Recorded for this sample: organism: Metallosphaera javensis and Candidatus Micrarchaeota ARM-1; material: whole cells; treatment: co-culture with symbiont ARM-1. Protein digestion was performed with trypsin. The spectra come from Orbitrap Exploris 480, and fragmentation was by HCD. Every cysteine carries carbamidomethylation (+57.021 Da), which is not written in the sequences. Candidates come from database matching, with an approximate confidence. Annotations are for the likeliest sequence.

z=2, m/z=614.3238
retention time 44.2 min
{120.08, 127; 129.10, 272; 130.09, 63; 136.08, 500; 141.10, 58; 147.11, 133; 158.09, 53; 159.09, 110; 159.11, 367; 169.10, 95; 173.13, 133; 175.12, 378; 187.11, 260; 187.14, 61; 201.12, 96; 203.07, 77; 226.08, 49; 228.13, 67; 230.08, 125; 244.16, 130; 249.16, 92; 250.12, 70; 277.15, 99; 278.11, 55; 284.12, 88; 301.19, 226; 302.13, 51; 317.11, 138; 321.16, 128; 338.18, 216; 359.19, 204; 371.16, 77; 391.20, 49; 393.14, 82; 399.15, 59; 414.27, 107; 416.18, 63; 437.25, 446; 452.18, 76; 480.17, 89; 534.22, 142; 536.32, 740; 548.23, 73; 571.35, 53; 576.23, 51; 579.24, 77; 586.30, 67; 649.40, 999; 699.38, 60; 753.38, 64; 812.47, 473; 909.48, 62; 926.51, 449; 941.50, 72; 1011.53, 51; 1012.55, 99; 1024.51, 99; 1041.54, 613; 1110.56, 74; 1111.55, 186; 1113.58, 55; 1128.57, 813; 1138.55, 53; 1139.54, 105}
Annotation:
- 175.12: y1
- 338.18: y2
- 437.25: y3
- 536.32: y4
- 649.40: y5
- 812.47: y6
- 926.51: y7
- 1041.54: y8
- 1128.57: y9
- 187.11: b2
- 302.13: b3
- 416.18: b4
- 579.24: b5
- 158.09: y1-NH3
- 321.16: y2-NH3
- 909.48: y7-NH3
- 1024.51: y8-NH3
- 1110.56: y9-H2O
- 1111.55: y9-NH3
- 169.10: b2-H2O
- 284.12: b3-H2O
- 399.15: b4-NH3
- 159.11: a2
- 203.07: int SD
- 230.08: int DN
- 249.16: int YL-CO
- 250.12: int NY-CO
- 277.15: int YL
- 278.11: int NY
- 317.11: int SDN
- 391.20: int NYL
- 393.14: int DNY
- 480.17: int SDNY
- 136.08: imm Y
Match: VSDNYLVVYR, probability 0.99
Chemical formula: C56H86N14O17
Monoisotopic mass: 1226.6295 Da
Error: +2.9 ppm
Bonds covered: 9 of 9
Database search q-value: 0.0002